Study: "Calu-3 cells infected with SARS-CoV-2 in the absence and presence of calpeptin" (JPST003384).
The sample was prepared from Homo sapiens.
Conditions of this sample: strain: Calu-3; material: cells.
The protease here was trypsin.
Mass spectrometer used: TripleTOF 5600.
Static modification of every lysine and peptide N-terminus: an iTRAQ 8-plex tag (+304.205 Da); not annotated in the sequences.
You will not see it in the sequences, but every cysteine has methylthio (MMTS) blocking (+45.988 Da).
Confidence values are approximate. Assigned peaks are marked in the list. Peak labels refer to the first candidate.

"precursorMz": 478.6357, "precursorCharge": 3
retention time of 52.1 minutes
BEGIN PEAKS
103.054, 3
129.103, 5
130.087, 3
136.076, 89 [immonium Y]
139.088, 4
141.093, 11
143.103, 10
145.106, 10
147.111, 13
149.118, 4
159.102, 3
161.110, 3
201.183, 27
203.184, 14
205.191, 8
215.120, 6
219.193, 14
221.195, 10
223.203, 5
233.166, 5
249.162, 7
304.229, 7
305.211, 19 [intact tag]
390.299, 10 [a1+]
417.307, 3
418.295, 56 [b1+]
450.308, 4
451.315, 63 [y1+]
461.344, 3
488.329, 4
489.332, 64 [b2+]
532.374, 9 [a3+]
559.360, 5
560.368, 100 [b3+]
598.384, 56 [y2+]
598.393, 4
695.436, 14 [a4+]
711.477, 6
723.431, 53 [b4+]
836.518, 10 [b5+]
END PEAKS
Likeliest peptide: IAAYLFK [99%]
Modifications: only the fixed ones; Calculated monoisotopic mass: 1432.8903 Da; Precursor error: -3.5 ppm; Intensity explained: 73%; Bond coverage: 6 of 6; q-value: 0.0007; Source protein: Clathrin heavy chain 1 (CLTC, Q00610); Protein positions: 1510-1516; Observed mass: 1432.885 Da; Residues whose order the peaks leave open: none